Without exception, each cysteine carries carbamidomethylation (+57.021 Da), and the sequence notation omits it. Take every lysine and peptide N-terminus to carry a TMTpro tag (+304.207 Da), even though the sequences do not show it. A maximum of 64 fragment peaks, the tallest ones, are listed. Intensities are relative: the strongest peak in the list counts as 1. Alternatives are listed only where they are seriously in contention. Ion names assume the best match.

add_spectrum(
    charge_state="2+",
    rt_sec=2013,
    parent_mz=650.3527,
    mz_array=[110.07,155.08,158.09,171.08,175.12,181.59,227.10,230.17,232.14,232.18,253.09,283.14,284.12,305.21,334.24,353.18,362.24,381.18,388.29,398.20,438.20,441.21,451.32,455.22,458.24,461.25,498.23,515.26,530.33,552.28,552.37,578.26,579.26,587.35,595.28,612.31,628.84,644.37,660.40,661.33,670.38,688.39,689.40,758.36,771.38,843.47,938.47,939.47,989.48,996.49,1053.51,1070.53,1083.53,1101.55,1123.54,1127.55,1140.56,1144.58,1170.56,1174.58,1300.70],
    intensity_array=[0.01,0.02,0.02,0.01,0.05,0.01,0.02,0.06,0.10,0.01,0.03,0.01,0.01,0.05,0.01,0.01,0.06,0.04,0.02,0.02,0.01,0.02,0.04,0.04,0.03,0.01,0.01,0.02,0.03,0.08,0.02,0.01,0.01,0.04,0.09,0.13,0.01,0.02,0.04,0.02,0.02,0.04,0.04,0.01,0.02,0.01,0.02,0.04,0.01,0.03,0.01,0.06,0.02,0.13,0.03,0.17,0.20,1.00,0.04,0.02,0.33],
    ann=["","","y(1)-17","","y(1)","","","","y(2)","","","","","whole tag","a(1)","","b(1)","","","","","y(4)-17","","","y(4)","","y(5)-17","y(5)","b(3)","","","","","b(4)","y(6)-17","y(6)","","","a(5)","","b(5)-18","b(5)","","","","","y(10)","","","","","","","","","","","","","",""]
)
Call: GPAGTPGPEGR (high)
Modified residues: only the fixed ones
Formula: C49[13C]7H91N15[15N]2O18
Bonds covered: 8 of 10
Source protein: Collagen alpha-2(XI) chain (Col11a2, Q64739)
Position in protein: 1321-1331
Organism: Mus musculus
Stretches of unproven order: P2-A3, P8-E9

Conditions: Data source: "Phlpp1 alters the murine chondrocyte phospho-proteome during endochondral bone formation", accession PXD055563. The sample comes from Mus musculus. Sample conditions: material: chondrocytes; extract: total protein (unenriched); fraction: 05. Proteolytic enzyme: trypsin. Spectra from Orbitrap Fusion Lumos.